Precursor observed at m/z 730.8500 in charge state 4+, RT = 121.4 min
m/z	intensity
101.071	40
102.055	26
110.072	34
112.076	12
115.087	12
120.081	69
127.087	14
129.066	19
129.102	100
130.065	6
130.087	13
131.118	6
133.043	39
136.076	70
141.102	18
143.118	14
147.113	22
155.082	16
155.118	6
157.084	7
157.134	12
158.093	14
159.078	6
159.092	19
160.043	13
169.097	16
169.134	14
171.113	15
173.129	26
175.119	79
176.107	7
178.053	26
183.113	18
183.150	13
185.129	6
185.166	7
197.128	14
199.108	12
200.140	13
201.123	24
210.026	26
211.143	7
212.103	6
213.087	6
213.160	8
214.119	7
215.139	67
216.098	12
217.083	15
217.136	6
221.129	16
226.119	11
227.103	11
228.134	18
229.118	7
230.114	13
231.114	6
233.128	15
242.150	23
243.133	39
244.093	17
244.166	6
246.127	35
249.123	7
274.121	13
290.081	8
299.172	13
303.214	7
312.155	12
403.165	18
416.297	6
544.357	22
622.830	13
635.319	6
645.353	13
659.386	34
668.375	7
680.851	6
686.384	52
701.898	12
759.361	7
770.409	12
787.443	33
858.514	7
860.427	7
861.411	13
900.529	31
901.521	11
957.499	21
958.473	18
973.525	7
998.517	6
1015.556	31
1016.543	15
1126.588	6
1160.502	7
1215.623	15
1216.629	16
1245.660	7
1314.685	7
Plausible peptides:
1. IEC[Carbamidomethyl]LQ[Deamidated]GDRDLC[Carbamidomethyl]SLDTQDLQDQLKR (prob. 75%)
2. IEC[Carbamidomethyl]LQGDRDLC[Carbamidomethyl]SLDTQDLQDQLKR via the M+1 peak (prob. 20%)
3. IEC[Carbamidomethyl]LQGDRDLC[Carbamidomethyl]SLDTQ[Deamidated]DLQDQLKR (prob. 5%)
From protein: TRAF3-interacting JNK-activating modulator (TRAF3IP3, Q9Y228)
Peak assignments (first sequence):
ion	m/z
y1+	175.119
y2+	303.214
y3+	416.297
y4+	544.357
y5+	659.386
y6+	787.443
y7+	900.529
y8+	1015.556
y10++	622.830
y14++	860.427
y19+++	759.361
b2+	243.133
b3+	403.165
y1-NH3+	158.093
y3-NH3++	200.140
y6-NH3+	770.409
y8-NH3+	998.517
y9-NH3+	1126.588
a2+	215.139
imm. Q	101.071
imm. E	102.055
imm. C(cam)	133.043

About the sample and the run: The biological source of the sample is Homo sapiens. Recorded for this sample: material: peripheral blood mononuclear cells; treatment: inflammatory stimulation; extract: cytoplasmic protein fraction; method: Q Exactive, shotgun LC-MS/MS. The digestion used trypsin. Dissociation method: HCD.